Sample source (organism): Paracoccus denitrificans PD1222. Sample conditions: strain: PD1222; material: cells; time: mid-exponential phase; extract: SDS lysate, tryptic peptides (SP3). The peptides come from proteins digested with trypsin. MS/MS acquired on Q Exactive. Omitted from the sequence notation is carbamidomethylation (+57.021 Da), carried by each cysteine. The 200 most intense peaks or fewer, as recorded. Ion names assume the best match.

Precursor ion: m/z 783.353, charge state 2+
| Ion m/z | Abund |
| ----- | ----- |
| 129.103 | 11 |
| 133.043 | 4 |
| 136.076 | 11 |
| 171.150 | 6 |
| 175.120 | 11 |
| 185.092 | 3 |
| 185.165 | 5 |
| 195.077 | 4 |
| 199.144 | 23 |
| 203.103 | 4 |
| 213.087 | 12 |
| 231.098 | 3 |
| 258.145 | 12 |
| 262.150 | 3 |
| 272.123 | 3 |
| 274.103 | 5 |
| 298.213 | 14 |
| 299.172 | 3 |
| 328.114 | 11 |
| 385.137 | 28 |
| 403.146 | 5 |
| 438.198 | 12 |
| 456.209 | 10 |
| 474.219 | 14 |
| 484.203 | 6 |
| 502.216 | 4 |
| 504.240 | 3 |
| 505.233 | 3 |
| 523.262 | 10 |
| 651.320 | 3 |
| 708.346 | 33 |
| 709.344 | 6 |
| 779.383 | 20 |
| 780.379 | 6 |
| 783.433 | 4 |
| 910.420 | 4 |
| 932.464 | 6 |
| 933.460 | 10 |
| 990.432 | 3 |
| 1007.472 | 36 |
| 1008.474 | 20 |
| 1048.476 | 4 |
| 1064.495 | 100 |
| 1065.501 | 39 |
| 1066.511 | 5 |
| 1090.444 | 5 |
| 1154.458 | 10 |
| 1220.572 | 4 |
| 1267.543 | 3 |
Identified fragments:
mz,ion
175.120,y1+
203.103,a2+
213.087,b2-H2O+
231.098,b2+
272.123,int DGV
274.103,int TDG
328.114,b3-H2O+
385.137,b4-H2O+
403.146,b4+
474.219,a5+
484.203,b5-H2O+
502.216,b5+
504.240,y9++
523.262,y4+
651.320,y5+
708.346,y6+
709.344,y6+ iso1
779.383,y7+
910.420,y8+
1007.472,y9+
1008.474,y9+ iso1
1064.495,y10+
1065.501,y10+ iso1
1066.511,y10+ iso2
1220.572,y12+
Leading candidate: ETDGVGPMAGQSNFR
Reliability: secure
Elemental formula: C64H100N20O24S
Backbone bonds with an ion: 11 of 14
Protein: Cell division protein FtsA (ftsA, A1BAK8)
Residues: 49-63
Species: Paracoccus denitrificans
Residues whose order the peaks leave open: E1-T2, S12-F14